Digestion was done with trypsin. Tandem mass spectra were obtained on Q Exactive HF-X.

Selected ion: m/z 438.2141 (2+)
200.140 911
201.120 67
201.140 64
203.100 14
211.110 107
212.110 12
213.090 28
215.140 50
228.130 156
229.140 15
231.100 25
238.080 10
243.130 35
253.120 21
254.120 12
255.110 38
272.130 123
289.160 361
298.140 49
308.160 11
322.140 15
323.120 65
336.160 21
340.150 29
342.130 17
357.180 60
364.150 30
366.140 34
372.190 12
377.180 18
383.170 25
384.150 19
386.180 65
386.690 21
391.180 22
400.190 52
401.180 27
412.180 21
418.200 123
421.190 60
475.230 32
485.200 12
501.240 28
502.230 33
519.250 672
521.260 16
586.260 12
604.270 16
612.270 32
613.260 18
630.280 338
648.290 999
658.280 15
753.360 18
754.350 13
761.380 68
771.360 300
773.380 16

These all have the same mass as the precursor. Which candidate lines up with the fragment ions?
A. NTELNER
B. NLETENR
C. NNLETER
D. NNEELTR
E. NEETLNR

Candidate B. How many b and y ions match? 2 for A, 7 for B, 1 for C, 1 for D and 2 for E.

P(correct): 99%
Ions assigned: {"289.160": "y(2)+", "418.200": "y(3)+", "519.250": "y(4)+", "648.290": "y(5)+", "761.380": "y(6)+", "228.130": "b(2)+", "357.180": "b(3)+", "272.130": "y(2)-NH3+", "400.190": "y(3)-H2O+", "401.180": "y(3)-NH3+", "501.240": "y(4)-H2O+", "502.230": "y(4)-NH3+", "630.280": "y(5)-H2O+", "372.190": "y(6)-H2O++", "211.110": "b(2)-NH3+", "340.150": "b(3)-NH3+", "200.140": "a(2)+", "243.130": "int. LE"}